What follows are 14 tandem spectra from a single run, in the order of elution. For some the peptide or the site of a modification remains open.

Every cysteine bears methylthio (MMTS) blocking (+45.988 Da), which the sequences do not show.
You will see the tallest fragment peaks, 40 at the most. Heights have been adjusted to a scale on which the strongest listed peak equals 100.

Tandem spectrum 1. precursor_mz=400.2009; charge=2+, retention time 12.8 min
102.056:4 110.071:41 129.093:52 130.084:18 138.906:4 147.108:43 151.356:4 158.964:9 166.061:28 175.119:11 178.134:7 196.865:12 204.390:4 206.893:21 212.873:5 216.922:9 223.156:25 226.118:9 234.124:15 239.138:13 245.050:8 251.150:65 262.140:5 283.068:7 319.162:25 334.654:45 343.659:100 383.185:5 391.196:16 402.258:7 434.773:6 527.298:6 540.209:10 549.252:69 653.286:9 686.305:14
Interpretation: IHTEGDK 0.50; LHTEGDK 0.50
Observed mass: 798.387 Da
Ions assigned, assuming the first: 102.06 imm E; 110.07 imm H; 130.08 y1-NH3; 223.16 a2; 251.15 b2; 262.14 y2; 319.16 y3; 334.65 y6-H2O^2; 343.66 y6^2; 391.20 prec-H2O^2; 549.25 y5; 653.29 b6; 686.31 y6

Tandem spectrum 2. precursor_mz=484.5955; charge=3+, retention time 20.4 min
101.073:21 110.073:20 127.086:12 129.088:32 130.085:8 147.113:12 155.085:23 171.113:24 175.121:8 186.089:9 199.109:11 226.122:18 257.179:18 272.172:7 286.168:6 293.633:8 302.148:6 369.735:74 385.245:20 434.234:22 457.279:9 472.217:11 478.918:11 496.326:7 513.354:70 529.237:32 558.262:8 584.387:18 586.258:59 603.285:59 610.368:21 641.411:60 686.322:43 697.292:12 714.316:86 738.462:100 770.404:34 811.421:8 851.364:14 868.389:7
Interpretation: REEGGGQPGAPLRK 0.99
Mods: none
Intensity explained: 65%
Observed mass: 1450.765 Da
Residues the ladder does not order: R1-G4, P11-R13
Ions assigned: 130.09 y1-NH3; 147.11 y1; 186.09 int. GQ; 257.18 y4^2; 293.63 b6^2; 369.74 y7^2; 472.22 b4; 478.92 prec-NH3^3; 496.33 y4-NH3; 513.35 y4; 529.24 b5; 558.26 a6; 584.39 y5; 586.26 b6; 641.41 y6; 686.32 a7; 697.29 b7-NH3; 714.32 b7; 738.46 y7; 851.36 b9-NH3; 868.39 b9

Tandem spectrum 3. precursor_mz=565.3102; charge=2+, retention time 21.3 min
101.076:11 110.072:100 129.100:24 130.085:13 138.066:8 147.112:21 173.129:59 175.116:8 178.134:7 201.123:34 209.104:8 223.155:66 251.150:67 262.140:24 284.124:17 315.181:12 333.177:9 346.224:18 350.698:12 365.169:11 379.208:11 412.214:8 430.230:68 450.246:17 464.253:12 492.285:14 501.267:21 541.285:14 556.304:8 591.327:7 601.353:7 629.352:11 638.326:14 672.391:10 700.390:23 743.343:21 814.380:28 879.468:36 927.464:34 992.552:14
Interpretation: HLLQHAPADK 0.99
Mods: none
Intensity explained: 68%
Observed mass: 1128.606 Da
Residues the ladder does not order: L3-Q4
Ions assigned: 110.07 imm H; 130.09 y1-NH3; 147.11 y1; 209.10 int. HA; 223.16 a2; 251.15 b2; 262.14 y2; 284.12 int. PAD; 315.18 b5^2; 333.18 y3; 346.22 b3-H2O; 350.70 b6^2; 379.21 int. LQH; 412.21 y4-H2O; 430.23 y4; 450.25 int. LQHA; 501.27 y5; 556.30 prec-H2O^2; 601.35 a5; 629.35 b5; 638.33 y6; 672.39 a6; 700.39 b6; 879.47 y8; 992.55 y9

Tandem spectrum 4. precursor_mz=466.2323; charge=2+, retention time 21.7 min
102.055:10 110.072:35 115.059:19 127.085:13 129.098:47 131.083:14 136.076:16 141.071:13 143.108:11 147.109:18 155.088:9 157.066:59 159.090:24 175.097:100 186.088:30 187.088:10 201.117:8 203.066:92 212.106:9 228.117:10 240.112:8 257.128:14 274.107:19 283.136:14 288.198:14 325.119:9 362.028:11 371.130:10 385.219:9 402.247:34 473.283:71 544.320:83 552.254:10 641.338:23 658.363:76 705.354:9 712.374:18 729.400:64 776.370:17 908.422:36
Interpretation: SDANAANIR 0.99
Mods: none
Intensity explained: 47%
Source protein: DNA replication licensing factor MCM5 (MCM5, Q5ZKL0)
Position in protein: 130-138
Species: Gallus gallus
Observed mass: 930.450 Da
Residues the ladder does not order: S1-D2, N7-R9
Ions assigned: 186.09 int. AN; 203.07 b2; 274.11 b3; 385.22 y3-NH3; 402.25 y3; 473.28 y4; 544.32 y5; 641.34 y6-NH3; 658.36 y6; 712.37 y7-NH3; 729.40 y7

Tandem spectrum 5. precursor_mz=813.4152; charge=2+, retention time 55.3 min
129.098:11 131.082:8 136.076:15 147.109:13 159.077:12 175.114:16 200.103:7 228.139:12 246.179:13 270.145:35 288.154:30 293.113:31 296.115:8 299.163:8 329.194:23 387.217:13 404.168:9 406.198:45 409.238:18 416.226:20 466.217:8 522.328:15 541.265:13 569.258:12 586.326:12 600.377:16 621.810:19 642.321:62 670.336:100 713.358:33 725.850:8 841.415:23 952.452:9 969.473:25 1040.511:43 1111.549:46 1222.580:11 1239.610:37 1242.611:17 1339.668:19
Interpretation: SSIVQAAQQAPESPGR 0.99
Mods: none
Intensity explained: 46%
Source protein: PDZ and LIM domain protein 7 (PDLIM7, Q679P3)
Position in protein: 222-237
Species: Gallus gallus
Observed mass: 1624.816 Da
Residues the ladder does not order: S1-I3, P11-E12, P14-R16
Ions assigned: 200.10 int. QA; 270.15 b3-H2O; 288.15 b3; 329.19 y3; 416.23 y4; 642.32 y6; 713.36 y7; 841.42 y8; 952.45 y9-NH3; 969.47 y9; 1040.51 y10; 1111.55 y11; 1222.58 y12-NH3; 1239.61 y12

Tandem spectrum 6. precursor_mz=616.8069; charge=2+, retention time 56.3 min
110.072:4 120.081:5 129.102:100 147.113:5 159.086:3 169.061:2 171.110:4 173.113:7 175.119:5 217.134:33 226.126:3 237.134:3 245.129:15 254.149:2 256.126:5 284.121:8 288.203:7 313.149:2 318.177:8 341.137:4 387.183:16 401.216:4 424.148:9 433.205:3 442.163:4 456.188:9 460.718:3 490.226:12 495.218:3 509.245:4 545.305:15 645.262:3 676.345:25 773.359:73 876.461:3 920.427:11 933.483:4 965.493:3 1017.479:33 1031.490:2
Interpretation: SKPFPWGDGNK 0.99
Mods: none
Intensity explained: 60%
Source protein: Cytochrome c oxidase subunit (COX6A1, A0A8V0ZC01)
Position in protein: 52-62
Species: Gallus gallus
Observed mass: 1231.599 Da
Residues the ladder does not order: S1-K2, P5-W6, G9-N10
Ions assigned: 120.08 imm F; 129.10 y1-H2O; 147.11 y1; 318.18 y3; 387.18 y7^2; 433.21 y4; 456.19 int. PWGD; 460.72 y8^2; 490.23 y5; 509.25 y9^2; 773.36 y7; 920.43 y8; 1017.48 y9

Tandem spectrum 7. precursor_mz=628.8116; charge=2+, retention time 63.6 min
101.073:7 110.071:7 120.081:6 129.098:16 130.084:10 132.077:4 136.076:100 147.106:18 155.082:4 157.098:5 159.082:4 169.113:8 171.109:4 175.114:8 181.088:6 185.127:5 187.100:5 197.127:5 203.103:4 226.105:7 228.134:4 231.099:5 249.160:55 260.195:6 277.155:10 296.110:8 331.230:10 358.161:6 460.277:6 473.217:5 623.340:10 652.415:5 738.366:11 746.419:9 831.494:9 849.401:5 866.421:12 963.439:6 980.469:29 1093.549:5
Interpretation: YLNQDYEALK 0.99
Mods: none
Intensity explained: 63%
Observed mass: 1255.609 Da
Residues the ladder does not order: L9-K10
Ions assigned: 130.08 y1-NH3; 136.08 imm Y; 185.13 int. AL; 228.13 int. LN; 249.16 a2; 260.20 y2; 277.16 b2; 331.23 y3; 460.28 y4; 623.34 y5; 738.37 y6; 849.40 y7-NH3; 866.42 y7; 963.44 y8-NH3; 980.47 y8; 1093.55 y9

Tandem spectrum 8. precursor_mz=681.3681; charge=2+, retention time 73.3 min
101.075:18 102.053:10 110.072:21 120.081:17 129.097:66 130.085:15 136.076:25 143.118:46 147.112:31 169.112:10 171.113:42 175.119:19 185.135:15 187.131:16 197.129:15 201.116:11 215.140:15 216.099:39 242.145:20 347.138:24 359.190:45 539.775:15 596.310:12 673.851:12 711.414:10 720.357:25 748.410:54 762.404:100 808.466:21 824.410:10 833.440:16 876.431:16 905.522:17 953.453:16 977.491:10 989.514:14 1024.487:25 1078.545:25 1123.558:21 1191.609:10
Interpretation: AVITEDFKVPDK 0.90
Mods: none
Intensity explained: 29%
Source protein: Far upstream element binding protein 3 (FUBP3, A0A3Q2TU83)
Position in protein: 94-105
Species: Gallus gallus
Observed mass: 1360.722 Da
Residues the ladder does not order: A1-V2, E5-V9, P10-D11
Ions assigned: 102.05 imm E; 120.08 imm F; 130.09 y1-NH3; 143.12 a2; 147.11 y1; 171.11 b2; 359.19 y3; 539.78 y9^2; 596.31 y10^2; 977.49 y8; 1078.55 y9; 1191.61 y10

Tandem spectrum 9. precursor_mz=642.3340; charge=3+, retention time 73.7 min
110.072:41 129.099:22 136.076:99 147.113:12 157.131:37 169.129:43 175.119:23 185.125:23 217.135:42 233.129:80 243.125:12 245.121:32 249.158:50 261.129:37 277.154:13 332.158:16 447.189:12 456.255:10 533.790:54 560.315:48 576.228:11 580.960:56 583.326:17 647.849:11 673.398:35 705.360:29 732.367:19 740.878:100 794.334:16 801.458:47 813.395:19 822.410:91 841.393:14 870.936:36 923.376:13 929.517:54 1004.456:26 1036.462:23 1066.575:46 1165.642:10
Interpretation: LAPYADEVHQQIGTNIR 0.99
Mods: none
Intensity explained: 67%
Observed mass: 1923.980 Da
Residues the ladder does not order: L1-A2, G13-I16
Ions assigned: 110.07 imm H; 136.08 imm Y; 157.13 a2; 175.12 y1; 185.13 b2; 332.16 int. APY; 447.19 int. PYAD; 456.26 y8-H2O^2; 533.79 y9^2; 560.32 y5; 576.23 int. PYADE; 580.96 y15^3; 583.33 y10^2; 647.85 y11^2; 673.40 y6; 705.36 y12^2; 732.37 y13-NH3^2; 740.88 y13^2; 801.46 y7; 822.41 y14^2; 870.94 y15^2; 929.52 y8; 1066.58 y9; 1165.64 y10

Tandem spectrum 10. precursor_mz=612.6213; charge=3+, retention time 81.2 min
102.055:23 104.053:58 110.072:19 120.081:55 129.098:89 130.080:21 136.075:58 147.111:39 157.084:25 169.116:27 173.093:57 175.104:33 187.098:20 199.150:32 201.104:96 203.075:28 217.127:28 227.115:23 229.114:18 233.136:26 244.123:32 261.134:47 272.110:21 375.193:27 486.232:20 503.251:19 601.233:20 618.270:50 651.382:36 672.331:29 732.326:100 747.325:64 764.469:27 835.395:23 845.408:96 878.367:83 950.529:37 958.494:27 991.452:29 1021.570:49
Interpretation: KMEDDILIMEDQNNK 0.99
Mods: none
Intensity explained: 38%
Source protein: Myosin-11 (MYH11, P10587)
Position in protein: 988-1002
Species: Gallus gallus
Observed mass: 1834.842 Da
Residues the ladder does not order: K1-I6, E10-D11
Ions assigned: 102.06 imm E; 104.05 imm M; 147.11 y1; 375.19 y3; 486.23 y4-NH3; 503.25 y4; 601.23 b5-H2O; 732.33 b6; 747.33 y6; 845.41 b7; 878.37 y7; 958.49 b8; 991.45 y8

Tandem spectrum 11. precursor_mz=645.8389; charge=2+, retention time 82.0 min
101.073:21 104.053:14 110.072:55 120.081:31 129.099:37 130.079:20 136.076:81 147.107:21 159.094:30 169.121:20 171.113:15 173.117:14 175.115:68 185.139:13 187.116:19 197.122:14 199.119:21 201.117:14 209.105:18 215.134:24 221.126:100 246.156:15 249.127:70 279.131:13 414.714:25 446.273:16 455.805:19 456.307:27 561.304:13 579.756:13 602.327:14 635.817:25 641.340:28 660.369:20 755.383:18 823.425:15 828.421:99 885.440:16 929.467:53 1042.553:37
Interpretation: TFITPENLEAR 0.99
Mods: none
Intensity explained: 32%
Observed mass: 1289.663 Da
Residues the ladder does not order: T1-F2, P5-E6, N7-E9, A10-R11
Ions assigned: 120.08 imm F; 221.13 a2; 246.16 y2; 414.71 y7^2; 602.33 y5; 828.42 y7; 929.47 y8; 1042.55 y9

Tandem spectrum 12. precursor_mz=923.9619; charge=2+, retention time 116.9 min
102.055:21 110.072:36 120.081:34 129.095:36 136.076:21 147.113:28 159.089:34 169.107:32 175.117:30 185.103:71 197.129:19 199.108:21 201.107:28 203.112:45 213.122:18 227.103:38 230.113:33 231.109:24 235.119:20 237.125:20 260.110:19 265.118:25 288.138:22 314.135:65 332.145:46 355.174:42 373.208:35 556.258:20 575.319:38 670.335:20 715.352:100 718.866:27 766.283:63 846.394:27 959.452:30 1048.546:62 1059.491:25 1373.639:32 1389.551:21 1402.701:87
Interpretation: TTELPAADPFASAPFPSK 0.90
Mods: none
Intensity explained: 29%
Source protein: non-specific serine/threonine protein kinase (AAK1, A0A8V0Z2Z3)
Position in protein: 1251-1268
Species: Gallus gallus
Observed mass: 1845.909 Da
Residues the ladder does not order: T1-E3, P5-D8, P9-A13, P14-S17
Ions assigned: 102.06 imm E; 120.08 imm F; 147.11 y1; 230.11 int. ASA; 314.14 b3-H2O; 332.15 b3; 575.32 y5; 1048.55 y10; 1402.70 y14

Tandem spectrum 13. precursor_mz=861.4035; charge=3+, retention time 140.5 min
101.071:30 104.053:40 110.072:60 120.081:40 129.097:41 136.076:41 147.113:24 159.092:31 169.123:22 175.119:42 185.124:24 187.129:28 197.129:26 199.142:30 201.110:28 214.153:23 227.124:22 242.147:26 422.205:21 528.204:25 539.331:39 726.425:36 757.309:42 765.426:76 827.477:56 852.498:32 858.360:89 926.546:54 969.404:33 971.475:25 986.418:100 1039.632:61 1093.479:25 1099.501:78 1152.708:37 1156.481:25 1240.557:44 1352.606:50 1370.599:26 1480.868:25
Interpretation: AAMGAGISHMNDLTIIQTTQGFCR 0.90
Mods: only the fixed ones
Intensity explained: 41%
Observed mass: 2581.189 Da
Residues the ladder does not order: A1-D12, L13-T14, T19-Q20, G21-C23
Ions assigned: 101.07 imm Q; 104.05 imm M; 110.07 imm H; 120.08 imm F; 175.12 y1; 528.20 y4; 757.31 y6; 858.36 y7; 986.42 y8; 1099.50 y9; 1156.48 b12; 1352.61 b14-H2O; 1370.60 b14
Probable co-eluting peptide: QLGTGLLLVTGPLAVNR/2 at m/z 861.52, with 242.15 b2; 726.43 y7; 827.48 y8; 926.55 y9; 1152.71 y11

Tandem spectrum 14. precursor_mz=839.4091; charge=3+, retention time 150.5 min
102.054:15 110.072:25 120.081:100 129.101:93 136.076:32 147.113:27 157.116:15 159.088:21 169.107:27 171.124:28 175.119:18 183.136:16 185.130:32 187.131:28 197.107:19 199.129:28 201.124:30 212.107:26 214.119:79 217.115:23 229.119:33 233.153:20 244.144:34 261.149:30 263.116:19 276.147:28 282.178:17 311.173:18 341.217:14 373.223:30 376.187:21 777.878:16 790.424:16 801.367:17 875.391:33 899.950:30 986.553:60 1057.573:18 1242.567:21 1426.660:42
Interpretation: VNIDFEPFKPINTSLYLCDNK 0.90
Mods: only the fixed ones
Intensity explained: 40%
Source protein: Eukaryotic peptide chain release factor subunit 1 (ETF1, A0A8V0YDD4)
Position in protein: 143-163
Species: Gallus gallus
Observed mass: 2515.205 Da
Residues the ladder does not order: V1-N2, I3-E6, P7-F8, P10-C18, D19-N20
Ions assigned: 102.05 imm E; 120.08 imm F; 129.10 y1-H2O; 136.08 imm Y; 147.11 y1; 214.12 b2; 373.22 int. PFK; 376.19 y3; 777.88 y13^2; 899.95 y15^2; 1426.66 y12

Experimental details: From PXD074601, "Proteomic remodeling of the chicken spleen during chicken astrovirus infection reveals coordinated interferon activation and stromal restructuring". Sample organism: Gallus gallus. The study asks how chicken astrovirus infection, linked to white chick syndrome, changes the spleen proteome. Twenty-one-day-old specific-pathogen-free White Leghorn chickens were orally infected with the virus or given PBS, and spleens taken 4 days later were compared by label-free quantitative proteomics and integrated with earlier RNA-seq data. Sample details: strain: specific-pathogen-free White Leghorn; material: spleen; time: 4 days post-infection. Peptides were produced with trypsin as the protease. Spectra from Q Exactive.